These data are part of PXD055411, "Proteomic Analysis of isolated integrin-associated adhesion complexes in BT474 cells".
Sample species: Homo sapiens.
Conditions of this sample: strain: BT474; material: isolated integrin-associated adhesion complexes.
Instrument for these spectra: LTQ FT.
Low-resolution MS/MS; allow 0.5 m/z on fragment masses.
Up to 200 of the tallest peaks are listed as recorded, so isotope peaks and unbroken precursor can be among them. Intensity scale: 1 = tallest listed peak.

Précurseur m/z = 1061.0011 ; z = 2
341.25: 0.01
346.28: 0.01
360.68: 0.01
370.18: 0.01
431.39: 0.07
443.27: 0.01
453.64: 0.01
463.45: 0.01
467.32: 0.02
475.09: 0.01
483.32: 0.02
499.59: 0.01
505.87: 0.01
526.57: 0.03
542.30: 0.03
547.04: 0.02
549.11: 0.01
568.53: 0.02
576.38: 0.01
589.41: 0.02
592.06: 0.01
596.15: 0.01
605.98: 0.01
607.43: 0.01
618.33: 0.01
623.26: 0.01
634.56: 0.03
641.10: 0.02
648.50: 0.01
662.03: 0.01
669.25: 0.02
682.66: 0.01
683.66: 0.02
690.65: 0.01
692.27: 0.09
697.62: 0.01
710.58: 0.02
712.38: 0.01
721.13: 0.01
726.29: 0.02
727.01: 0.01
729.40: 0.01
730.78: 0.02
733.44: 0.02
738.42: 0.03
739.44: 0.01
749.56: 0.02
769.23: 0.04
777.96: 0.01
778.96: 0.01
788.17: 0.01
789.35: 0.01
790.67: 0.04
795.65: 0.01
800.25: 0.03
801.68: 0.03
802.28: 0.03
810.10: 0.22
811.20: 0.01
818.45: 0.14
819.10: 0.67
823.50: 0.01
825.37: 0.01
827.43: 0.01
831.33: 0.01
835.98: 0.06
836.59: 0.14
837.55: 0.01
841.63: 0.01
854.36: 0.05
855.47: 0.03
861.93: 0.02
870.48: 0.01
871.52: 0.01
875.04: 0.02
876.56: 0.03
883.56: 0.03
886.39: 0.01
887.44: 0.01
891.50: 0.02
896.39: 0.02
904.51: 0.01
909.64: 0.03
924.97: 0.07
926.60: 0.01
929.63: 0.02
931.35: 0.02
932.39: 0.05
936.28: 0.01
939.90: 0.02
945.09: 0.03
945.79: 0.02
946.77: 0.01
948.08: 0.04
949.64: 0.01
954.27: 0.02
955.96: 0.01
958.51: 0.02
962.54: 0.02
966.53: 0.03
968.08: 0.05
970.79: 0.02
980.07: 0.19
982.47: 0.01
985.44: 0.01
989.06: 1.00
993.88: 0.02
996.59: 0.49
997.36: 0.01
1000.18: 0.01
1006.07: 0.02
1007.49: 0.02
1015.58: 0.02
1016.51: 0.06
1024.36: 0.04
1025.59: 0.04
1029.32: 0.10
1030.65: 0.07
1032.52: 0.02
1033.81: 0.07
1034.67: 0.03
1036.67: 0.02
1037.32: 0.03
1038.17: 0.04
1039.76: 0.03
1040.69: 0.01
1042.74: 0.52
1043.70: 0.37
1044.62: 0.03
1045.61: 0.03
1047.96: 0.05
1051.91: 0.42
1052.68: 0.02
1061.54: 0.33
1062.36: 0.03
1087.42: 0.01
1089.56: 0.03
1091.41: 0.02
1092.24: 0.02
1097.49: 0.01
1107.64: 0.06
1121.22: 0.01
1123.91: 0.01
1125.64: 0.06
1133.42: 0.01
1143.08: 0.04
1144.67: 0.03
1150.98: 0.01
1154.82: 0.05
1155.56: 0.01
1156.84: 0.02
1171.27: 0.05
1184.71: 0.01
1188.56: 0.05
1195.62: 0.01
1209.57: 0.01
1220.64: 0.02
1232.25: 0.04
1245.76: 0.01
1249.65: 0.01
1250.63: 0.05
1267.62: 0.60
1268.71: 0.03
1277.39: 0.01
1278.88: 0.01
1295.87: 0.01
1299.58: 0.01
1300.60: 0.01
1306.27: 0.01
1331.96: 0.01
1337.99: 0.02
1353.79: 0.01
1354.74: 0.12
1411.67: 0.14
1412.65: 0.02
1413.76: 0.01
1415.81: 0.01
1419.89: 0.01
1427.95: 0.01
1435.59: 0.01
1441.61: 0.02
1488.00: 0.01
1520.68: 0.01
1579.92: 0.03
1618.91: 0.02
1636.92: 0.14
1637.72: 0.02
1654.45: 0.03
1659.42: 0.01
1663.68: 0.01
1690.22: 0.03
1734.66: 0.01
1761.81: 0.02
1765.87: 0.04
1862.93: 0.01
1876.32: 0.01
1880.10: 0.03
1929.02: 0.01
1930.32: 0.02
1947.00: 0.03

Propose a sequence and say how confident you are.
- GSPGADGP(+15.99)AGAP(+15.99)GTP(+15.99)GPQGIAGQR	90%
- GSPGADGP(+15.99)AGAP(+15.99)GTPGP(+15.99)QGIAGQR	5%
These differ only in where the modification sits.

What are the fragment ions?
y22++ at 989.06, y18++ at 819.10, y13 at 1267.62, y10 at 996.59, precursor-H2O++ at 1051.91, y18-H2O++ at 810.10, y22-H2O++ at 980.07, y18 at 1636.92, b11-H2O at 836.59, y4 at 431.39, b14-H2O at 1107.64, b14 at 1125.64, y12 at 1154.82, b11 at 854.36, y13-NH3 at 1250.63, y17++ at 790.67, y21 at 1880.10, y9 at 883.56, y13 13C at 1268.71, y17 at 1579.92, b7 at 542.30, b23 at 1947.00, y13++ at 634.56, y19++ at 876.56, b11 13C at 855.47, b15-H2O at 1220.64, b6-H2O at 467.32, y18-H2O at 1618.91, y18 13C at 1637.72, b11-H2O 13C at 837.55